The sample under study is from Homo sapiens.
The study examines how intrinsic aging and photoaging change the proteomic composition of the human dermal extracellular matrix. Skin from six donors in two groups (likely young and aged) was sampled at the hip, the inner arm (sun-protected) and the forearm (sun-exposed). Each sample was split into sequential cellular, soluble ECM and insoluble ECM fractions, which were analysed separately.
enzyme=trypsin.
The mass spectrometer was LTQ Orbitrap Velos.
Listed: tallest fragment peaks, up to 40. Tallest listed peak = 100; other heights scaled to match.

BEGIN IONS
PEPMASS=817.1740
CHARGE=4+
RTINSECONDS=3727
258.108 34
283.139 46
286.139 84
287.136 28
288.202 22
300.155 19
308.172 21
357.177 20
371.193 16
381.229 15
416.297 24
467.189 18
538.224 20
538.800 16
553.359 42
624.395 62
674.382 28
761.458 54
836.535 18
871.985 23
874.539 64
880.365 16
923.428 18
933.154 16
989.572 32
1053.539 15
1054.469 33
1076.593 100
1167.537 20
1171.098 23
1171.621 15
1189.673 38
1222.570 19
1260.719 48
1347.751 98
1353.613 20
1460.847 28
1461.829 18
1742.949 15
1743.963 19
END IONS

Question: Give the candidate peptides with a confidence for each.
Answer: VADALTNAVAHVDDMPNALSALSDLHAHKLR (prob. 99%)

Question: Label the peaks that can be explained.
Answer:
1076.593: y9
1347.751: y12
286.139: b3
874.539: y7
624.395: y5
761.458: y6
1260.719: y11
283.139: int(PNA)
553.359: y4
1189.673: y10
258.108: int(ADA)
989.572: y8
1460.847: y13
287.136: int(TNA)
674.382: y12++
416.297: y3
871.985: y16++
288.202: y2
308.172: int(VAH)
357.177: b4
300.155: int(DAL)
1743.963: y16 isotope
467.189: int(HVDD)
538.800: y9++
371.193: int(ADAL)
381.229: y6++
1742.949: y16